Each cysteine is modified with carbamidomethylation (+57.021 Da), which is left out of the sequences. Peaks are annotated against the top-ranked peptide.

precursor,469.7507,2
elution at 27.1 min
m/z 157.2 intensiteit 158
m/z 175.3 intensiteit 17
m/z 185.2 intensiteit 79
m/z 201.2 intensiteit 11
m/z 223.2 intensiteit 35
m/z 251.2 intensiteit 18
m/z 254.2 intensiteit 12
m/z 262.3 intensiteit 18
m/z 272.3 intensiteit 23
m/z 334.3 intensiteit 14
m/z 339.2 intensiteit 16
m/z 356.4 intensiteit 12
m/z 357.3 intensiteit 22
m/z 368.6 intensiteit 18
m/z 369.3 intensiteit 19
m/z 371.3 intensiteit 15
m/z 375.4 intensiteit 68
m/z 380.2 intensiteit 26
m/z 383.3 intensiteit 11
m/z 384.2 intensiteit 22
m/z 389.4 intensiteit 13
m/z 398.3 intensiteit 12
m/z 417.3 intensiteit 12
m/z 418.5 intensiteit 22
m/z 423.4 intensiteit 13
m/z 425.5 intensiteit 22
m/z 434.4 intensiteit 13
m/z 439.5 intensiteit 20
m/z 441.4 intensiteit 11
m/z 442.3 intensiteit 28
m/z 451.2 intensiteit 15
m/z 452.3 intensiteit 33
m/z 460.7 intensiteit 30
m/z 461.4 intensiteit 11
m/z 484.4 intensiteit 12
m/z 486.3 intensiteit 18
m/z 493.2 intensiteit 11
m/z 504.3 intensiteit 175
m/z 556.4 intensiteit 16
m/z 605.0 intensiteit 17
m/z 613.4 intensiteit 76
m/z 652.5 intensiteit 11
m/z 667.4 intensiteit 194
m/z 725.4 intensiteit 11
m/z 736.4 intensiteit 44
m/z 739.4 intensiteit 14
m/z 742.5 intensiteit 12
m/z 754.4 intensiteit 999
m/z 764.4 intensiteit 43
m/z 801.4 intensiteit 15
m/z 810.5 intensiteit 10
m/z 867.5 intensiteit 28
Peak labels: 157.2 a2 or y1-H2O; 185.2 b2; 272.3 b3; 357.3 y3-H2O; 375.4 y3; 425.5 y7-H2O++; 504.3 y4; 667.4 y5; 754.4 y6; 764.4 b7; 867.5 y7
Best hit: ALSYEISR
How sure: very strong, 99%
Elemental formula: C41H67N11O14
Intensity explained: 70%
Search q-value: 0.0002
Neutral mass: 937.487 Da

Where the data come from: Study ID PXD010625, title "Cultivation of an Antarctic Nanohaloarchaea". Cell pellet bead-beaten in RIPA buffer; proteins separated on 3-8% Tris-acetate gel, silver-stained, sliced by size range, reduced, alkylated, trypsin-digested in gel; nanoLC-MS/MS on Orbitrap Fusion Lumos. Recorded for this sample: run type: fraction series; organism: Candidatus Nanohaloarchaeum antarcticus with Halorubrum lacusprofundi (enrichment co-culture); material: cells (whole cell protein extract); extract: SDS-PAGE gel slice, in-gel trypsin digest; fraction: gel slice 52-95 kDa. For digestion, trypsin was used. For these measurements the instrument was Orbitrap Fusion Lumos. Low-resolution MS/MS; allow 0.5 m/z on fragment masses.